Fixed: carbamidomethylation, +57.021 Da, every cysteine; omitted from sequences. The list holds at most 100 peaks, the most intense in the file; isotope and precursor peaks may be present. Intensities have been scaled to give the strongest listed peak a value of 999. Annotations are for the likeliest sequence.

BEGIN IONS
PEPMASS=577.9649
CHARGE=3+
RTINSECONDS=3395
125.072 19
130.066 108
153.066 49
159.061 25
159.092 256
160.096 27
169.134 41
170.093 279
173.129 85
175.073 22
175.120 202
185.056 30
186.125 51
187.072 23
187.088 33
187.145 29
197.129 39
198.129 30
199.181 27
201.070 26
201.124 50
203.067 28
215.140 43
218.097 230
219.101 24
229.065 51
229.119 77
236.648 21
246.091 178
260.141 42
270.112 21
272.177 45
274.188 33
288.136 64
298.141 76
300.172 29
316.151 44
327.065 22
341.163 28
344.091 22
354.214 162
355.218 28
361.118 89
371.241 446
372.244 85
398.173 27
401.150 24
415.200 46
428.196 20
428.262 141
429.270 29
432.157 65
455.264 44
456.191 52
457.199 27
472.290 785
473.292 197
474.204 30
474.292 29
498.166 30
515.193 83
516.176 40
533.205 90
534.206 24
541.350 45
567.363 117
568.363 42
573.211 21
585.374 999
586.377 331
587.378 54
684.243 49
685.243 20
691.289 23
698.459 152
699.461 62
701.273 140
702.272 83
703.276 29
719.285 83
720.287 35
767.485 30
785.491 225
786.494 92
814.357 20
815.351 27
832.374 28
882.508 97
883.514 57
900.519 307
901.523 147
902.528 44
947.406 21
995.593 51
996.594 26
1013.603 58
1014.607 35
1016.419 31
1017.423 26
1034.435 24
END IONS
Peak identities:
- 175.12: y1
- 274.19: y2
- 371.24: y3
- 186.13: y3++
- 472.29: y4
- 236.65: y4++
- 585.37: y5
- 698.46: y6
- 785.49: y7
- 900.52: y8
- 1013.60: y9
- 246.09: b2
- 361.12: b3
- 432.16: b4
- 533.21: b5
- 719.29: b6
- 832.37: b7
- 1034.44: b9
- 354.21: y3-NH3
- 455.26: y4-NH3
- 567.36: y5-H2O
- 767.49: y7-H2O
- 882.51: y8-H2O
- 995.59: y9-H2O
- 229.07: b2-NH3
- 344.09: b3-NH3
- 515.19: b5-H2O
- 516.18: b5-NH3
- 701.27: b6-H2O
- 814.36: b7-H2O
- 1016.42: b9-H2O
- 218.10: a2
- 691.29: a6
- 169.13: internal-PV-CO
- 173.13: internal-SL-CO
- 175.07: internal-DS-CO
- 185.06: internal-DS-H2O
- 187.07: internal-DA
- 187.15: internal-LT-CO
- 197.13: internal-PV
- 201.12: internal-SL
- 203.07: internal-DS
- 215.14: internal-LT
- 229.12: internal-LD
- 260.14: internal-TW-CO
- 272.18: internal-WL-CO
- 288.14: internal-TW
- 298.14: internal-LDS-H2O
- 300.17: internal-WL
- 316.15: internal-LDS
- 415.20: internal-WLD
- 159.09: immonium W
- 160.10: immonium W M+1
- 219.10: a2 M+1
- 355.22: y3-NH3 M+1
- 372.24: y3 M+1
- 473.29: y4 M+1
- 474.29: y4 M+2
- 534.21: b5 M+1
- 568.36: y5-H2O M+1
- 586.38: y5 M+1
- 587.38: y5 M+2
- 699.46: y6 M+1
- 702.27: b6-H2O M+1
- 703.28: b6-H2O M+2
- 720.29: b6 M+1
- 786.49: y7 M+1
- 883.51: y8-H2O M+1
- 901.52: y8 M+1
- 902.53: y8 M+2
- 996.59: y9-H2O M+1
- 1014.61: y9 M+1
- 1017.42: b9-H2O M+1
Matches:
- NMDATWLDSLLTPVR [0.99]
Modifications: none
Calculated monoisotopic mass: 1730.8662 Da
Precursor error: +3.9 ppm
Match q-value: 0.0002
Protein: Interferon regulatory factor 1 (IRF1, P10914)
Protein positions: 300-314
Measured neutral mass: 1730.873 Da

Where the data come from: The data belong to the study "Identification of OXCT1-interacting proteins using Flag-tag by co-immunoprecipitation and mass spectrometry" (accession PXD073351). Taxon: Homo sapiens. The sample: strain: Huh7; material: cells; extract: Flag immunoprecipitate, in-gel trypsin digest. Protein cleavage by trypsin. The instrument was Q Exactive HF-X, and the fragmentation method was HCD.